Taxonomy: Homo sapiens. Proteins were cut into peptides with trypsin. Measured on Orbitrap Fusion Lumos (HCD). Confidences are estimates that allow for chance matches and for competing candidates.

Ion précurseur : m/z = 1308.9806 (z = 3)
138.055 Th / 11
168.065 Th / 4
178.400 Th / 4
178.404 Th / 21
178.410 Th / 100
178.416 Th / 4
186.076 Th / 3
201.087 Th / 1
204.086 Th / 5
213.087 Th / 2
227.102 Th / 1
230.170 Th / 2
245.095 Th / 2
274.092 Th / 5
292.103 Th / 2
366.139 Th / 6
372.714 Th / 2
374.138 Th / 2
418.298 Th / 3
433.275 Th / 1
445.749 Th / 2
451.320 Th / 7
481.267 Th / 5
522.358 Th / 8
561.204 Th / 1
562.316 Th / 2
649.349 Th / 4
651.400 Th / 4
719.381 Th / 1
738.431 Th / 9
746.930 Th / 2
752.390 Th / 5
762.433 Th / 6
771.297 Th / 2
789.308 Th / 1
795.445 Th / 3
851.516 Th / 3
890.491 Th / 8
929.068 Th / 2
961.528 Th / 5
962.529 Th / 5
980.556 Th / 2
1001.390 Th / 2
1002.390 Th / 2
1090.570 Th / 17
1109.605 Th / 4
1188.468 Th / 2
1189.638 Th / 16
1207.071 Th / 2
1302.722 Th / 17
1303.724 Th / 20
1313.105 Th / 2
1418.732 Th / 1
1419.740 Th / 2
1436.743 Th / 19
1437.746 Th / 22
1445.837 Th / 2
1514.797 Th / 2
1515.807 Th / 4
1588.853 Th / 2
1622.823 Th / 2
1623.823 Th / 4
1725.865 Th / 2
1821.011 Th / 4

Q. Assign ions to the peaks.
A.
  374.138 internal PM(+15.99)E
  433.275 b_1
  451.320 y_1
  522.358 y_2
  562.316 b_2
  649.349 b_3
  651.400 y_3
  738.431 y_4
  762.433 b_4
  851.516 y_5
  890.491 b_5
  961.528 b_6
  962.529 b_6 iso1
  980.556 y_6
  1090.570 b_7
  1109.605 y_7
  1189.638 b_8
  1302.722 b_9
  1303.724 b_9 iso1
  1418.732 y_10-H2O
  1419.740 y_10-H2O iso1
  1436.743 y_10
  1437.746 y_10 iso1
  1514.797 b_11
  1515.807 b_11 iso1
  1622.823 y_11

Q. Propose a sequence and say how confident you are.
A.
* (+304.21)-QESLQAEVIPDPM(+15.99)EGEQTWPTEEELSEAK(+304.21)	confident

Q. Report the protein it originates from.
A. Pre-rRNA-processing protein TSR1 homolog (TSR1, Q2NL82), residues 352 to 380.

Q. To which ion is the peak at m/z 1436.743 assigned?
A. The peak at m/z 1436.743 belongs to y_10, i.e. the last 10 residues (PTEEELSEAK), charge 1+.

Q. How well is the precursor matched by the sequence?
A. Against the calculated m/z of 1308.9779, the error is +2.0 ppm.

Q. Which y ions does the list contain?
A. y1, y2, y3, y4, y5, y6, y7, y10 and y11.